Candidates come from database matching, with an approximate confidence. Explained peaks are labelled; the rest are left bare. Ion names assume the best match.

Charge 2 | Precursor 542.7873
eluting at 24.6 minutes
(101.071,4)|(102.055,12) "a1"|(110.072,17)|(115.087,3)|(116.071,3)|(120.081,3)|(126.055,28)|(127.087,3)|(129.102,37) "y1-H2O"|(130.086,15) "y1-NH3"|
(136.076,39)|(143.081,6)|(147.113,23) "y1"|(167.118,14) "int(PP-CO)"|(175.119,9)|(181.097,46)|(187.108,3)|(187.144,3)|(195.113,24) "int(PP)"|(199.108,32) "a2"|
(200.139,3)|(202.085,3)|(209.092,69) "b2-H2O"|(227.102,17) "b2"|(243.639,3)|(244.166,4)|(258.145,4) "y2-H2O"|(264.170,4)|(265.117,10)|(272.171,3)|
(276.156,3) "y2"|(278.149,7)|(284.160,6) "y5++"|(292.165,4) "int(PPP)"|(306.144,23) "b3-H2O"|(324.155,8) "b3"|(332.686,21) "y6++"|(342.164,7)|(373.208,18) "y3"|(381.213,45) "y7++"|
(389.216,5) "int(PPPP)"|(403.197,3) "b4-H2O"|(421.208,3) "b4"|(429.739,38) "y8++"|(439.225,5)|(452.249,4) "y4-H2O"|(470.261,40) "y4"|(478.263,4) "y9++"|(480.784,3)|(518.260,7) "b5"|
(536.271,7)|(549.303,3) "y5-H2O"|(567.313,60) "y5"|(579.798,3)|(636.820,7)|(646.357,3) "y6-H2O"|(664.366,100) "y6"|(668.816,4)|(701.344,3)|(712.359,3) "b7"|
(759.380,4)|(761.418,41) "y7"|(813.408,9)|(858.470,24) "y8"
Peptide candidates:
1. EPPPPPPPEK (near certain, 99%)
PTMs: none
Intensity explained: 74%
Order not shown by the fragments: none

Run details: Sample from Drosophila melanogaster. The proteins underwent trypsin digestion. The spectra come from Q Exactive, and fragmentation was by HCD.